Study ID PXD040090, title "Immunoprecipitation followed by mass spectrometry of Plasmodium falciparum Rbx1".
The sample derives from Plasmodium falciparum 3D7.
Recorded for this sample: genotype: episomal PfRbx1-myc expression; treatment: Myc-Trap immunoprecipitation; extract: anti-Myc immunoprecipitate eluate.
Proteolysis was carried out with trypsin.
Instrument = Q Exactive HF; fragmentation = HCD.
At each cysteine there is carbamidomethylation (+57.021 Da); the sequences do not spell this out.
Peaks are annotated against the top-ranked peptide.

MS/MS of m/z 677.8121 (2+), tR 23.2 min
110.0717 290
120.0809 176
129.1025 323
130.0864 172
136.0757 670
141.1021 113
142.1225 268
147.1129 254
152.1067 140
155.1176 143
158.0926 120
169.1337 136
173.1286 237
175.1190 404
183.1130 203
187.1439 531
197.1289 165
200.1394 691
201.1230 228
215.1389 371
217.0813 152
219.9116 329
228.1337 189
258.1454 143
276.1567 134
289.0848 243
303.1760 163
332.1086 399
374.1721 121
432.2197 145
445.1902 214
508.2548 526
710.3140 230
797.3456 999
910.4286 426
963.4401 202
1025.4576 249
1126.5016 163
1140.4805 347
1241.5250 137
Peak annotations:
mz,ion
158.09,y1-NH3
173.13,internal IS-CO
175.12,y1
183.11,internal IS-H2O
187.14,a2
197.13,b2-H2O
201.12,internal IS
215.14,b2
217.08,internal TD
332.11,internal TDD
445.19,b4
508.25,y4
710.31,y6
797.35,y7
910.43,y8
1025.46,y9
1140.48,y10
1241.53,y11
Suggested sequence: LTDDISSDMTTR, near certain
Modified residues: none
Elemental formula: C53H91N15O24S
Calculated mass: 1353.6082 Da
Mass error: +1.1 ppm
Matched intensity: 53%
Backbone bonds with an ion: 8 of 11
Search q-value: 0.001
Source protein: 26S proteasome regulatory subunit RPN1, putative (PF3D7_0205900, O96153)
Protein's organism: Plasmodium falciparum
Neutral mass: 1353.610 Da